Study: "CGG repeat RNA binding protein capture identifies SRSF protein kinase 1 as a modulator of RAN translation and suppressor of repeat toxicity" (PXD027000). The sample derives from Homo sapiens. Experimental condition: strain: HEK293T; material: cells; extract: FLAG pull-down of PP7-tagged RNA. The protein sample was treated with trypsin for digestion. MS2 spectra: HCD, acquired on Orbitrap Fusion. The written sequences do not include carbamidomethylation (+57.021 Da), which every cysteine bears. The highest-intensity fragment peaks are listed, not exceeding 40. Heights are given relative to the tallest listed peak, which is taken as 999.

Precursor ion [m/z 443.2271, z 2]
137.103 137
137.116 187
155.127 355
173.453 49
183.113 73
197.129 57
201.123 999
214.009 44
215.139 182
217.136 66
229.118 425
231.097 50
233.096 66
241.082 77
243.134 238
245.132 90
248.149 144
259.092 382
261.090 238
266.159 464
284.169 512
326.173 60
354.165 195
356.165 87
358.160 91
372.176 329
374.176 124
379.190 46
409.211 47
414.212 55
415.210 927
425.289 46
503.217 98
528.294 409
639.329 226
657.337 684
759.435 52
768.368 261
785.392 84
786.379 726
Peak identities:
y1-18	137.116
y1	155.127
a2	201.123
int EI-28	215.139
int IM-28	217.136
b2	229.118
int EE-28	231.097
int ME-28	233.096
int EE-18	241.082
int EI	243.134
int IM	245.132
int EE	259.092
int ME	261.090
y2-18	266.159
y2	284.169
int EEI-18	354.165
int EIM-18	356.165
b3	358.160
int EEI	372.176
int EIM	374.176
y3	415.210
int EEIM	503.217
y4	528.294
y5-18	639.329
y5	657.337
y6-18	768.368
y6	786.379
Putative IDs: {"VEEIMEK(+8)": "firm, 99%"}
Molecular formula: C31[13C]6H64N6[15N]2O14S; Monoisotopic mass: 884.4405 Da; Cleavages seen: 6 of 6; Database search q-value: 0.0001; Protein match: Protein phosphatase 1B (PPM1B, O75688); Protein positions: 320-326; Species: Homo sapiens